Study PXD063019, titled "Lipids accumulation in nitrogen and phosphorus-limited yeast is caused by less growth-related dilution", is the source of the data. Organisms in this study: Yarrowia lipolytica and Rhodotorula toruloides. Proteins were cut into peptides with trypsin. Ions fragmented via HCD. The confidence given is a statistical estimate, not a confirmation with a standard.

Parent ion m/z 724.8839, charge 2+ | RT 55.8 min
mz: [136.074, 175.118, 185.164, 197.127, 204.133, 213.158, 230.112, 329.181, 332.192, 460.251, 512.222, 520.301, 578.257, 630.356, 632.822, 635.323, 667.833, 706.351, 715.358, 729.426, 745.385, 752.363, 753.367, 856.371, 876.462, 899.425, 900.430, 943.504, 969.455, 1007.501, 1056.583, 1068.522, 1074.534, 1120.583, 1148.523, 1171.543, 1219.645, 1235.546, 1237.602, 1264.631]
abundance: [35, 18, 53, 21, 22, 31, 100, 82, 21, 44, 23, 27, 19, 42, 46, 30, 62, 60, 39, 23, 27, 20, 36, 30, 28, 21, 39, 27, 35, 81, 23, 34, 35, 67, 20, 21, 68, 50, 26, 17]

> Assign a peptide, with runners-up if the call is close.
TQVIMM[+15.9949]VGLQGAGK, strong

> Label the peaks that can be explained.
204.133 [y(2)]; 230.112 [b(2)]; 329.181 [b(3)]; 332.192 [y(4)]; 460.251 [y(5)]; 630.356 [y(7)]; 729.426 [y(8)]; 876.462 [y(9)]; 943.504 [y(10)-CH4SO]; 1007.501 [y(10)]; 1056.583 [y(11)-CH4SO]; 1120.583 [y(11)]; 1219.645 [y(12)]

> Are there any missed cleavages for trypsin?
No missed sites.

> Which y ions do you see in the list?
y2, y4, y5, y7, y8, y9, y10, y11 and y12.

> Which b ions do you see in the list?
b2 and b3.